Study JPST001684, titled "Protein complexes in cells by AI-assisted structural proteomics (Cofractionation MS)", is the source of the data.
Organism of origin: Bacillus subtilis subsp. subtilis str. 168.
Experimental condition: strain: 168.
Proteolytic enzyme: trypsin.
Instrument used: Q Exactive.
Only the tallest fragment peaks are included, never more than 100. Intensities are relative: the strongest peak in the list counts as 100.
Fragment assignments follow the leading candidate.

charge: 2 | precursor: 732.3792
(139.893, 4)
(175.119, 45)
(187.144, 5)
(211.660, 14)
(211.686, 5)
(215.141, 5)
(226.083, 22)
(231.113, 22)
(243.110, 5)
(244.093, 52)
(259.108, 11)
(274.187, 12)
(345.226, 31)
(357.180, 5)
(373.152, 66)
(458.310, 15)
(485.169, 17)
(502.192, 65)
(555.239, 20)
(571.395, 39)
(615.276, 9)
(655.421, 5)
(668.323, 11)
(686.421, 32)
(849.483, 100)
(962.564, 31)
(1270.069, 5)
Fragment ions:
mz,ion
175.12,y1 +R
274.19,y2 +V
345.23,y3 +A
458.31,y4 +L
571.40,y5 +L
686.42,y6 +D
849.48,y7 +Y
962.56,y8 +I
259.11,b2 +[-17.0265]-QF
373.15,b3 +N
502.19,b4 +E
615.28,b5 +I
485.17,b4-NH3
231.11,a2
226.08,int(NE-H2O)
244.09,int(NE)
357.18,int(NEI)
Proposed peptides:
#1 [-17.0265]-QFNEIYDLLAVR: 0.99
Modified residues: cyclisation to pyroglutamate on the N-terminus
Theoretical neutral mass: 1462.7456 Da
Precursor mass error: -1.2 ppm
Protein match: GTP pyrophosphokinase (relA, O54408)
Location: 258-269
Protein's organism: Bacillus subtilis
Precursor neutral mass: 1462.744 Da